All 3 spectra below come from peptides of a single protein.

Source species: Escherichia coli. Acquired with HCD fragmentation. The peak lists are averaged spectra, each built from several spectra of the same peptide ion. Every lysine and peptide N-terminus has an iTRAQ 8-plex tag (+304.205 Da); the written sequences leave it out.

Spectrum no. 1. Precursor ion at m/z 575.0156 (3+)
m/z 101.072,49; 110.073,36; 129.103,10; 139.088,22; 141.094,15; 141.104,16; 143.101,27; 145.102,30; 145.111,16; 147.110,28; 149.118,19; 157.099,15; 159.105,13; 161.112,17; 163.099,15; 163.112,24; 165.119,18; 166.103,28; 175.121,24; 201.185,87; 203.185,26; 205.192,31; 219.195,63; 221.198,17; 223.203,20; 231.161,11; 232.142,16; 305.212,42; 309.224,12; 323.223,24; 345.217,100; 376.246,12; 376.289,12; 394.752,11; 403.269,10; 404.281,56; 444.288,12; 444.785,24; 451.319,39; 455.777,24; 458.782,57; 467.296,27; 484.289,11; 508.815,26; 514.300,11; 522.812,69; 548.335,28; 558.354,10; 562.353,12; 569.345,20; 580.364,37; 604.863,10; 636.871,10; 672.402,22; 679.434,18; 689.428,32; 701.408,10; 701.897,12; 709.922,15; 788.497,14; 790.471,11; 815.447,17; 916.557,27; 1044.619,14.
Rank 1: RIDVQQVEK (99%)
Explained peaks: 101.072: imm. Q, 231.161: b1++, 305.212: whole tag, 345.217: b3++, 394.752: b4++, 451.319: y1, 458.782: b5++, 514.300: b6-NH3++, 522.812: b6++, 562.353: y2-H2O, 569.345: p-NH3+++, 580.364: y2, 636.871: b8++, 672.402: b3-NH3, 679.434: y3, 689.428: b3, 788.497: b4, 790.471: y4-NH3, 916.557: b5, 1044.619: b6

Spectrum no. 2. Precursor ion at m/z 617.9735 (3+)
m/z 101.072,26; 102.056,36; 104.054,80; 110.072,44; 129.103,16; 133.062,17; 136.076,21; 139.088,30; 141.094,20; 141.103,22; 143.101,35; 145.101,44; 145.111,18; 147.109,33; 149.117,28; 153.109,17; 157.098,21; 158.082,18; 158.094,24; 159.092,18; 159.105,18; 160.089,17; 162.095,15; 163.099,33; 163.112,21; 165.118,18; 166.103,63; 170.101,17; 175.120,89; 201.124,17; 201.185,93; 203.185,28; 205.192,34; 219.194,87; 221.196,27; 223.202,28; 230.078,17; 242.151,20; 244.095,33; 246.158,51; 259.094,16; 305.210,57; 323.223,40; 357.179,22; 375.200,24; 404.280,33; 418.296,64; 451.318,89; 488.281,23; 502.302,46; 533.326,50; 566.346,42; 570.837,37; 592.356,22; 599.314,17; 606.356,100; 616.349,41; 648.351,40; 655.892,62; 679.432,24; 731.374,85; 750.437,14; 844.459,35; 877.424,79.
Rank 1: LDN[Deamidated]NDMIDQLEAR (95%); LDNN[Deamidated]DMIDQLEAR (5%)
Positional isomers that this scan does not fully resolve.
Explained peaks for the first candidate: 101.072: imm. Q, 102.056: imm. E, 104.054: imm. M, 158.094: y1-NH3, 175.120: y1, 246.158: y2, 305.210: whole tag, 357.179: internal IDQ, 375.200: y3, 418.296: b1, 488.281: y4, 533.326: b2, 599.314: y5-NH3, 616.349: y5, 648.351: b3, 731.374: y6, 844.459: y7, 877.424: b5

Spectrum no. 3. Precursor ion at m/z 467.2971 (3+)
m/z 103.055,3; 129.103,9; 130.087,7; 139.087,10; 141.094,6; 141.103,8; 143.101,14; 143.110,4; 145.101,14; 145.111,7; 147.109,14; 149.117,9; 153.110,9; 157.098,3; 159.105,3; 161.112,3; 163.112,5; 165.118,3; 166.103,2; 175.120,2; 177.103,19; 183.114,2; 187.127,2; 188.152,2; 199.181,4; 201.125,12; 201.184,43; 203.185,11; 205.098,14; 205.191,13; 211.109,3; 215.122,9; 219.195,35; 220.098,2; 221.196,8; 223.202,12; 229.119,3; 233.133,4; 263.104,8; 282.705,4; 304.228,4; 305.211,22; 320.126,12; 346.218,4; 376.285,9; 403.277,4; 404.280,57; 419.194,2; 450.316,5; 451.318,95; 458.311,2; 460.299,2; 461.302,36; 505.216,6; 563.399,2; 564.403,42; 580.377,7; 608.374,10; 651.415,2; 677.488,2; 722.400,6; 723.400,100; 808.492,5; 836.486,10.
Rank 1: VGFDILK (99%)
Explained peaks: 177.103: internal GF-CO, 201.125: internal DI-CO, 205.098: internal GF, 229.119: internal DI, 263.104: internal FD, 282.705: y2++, 305.211: whole tag, 320.126: internal GFD, 376.285: a1, 404.280: b1, 451.318: y1, 461.302: b2, 564.403: y2, 580.377: a3, 608.374: b3, 677.488: y3, 723.400: b4, 808.492: a5, 836.486: b5

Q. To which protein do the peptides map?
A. 4-hydroxy-3-methylbut-2-en-1-yl diphosphate synthase (flavodoxin) (ispG, P62620).

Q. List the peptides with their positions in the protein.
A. VGFDILK (250-256), LDNNDMIDQLEAR (339-351), RIDVQQVEK (364-372).

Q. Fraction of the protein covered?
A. Residues covered: 29; residues in the protein: 372; coverage: 8%.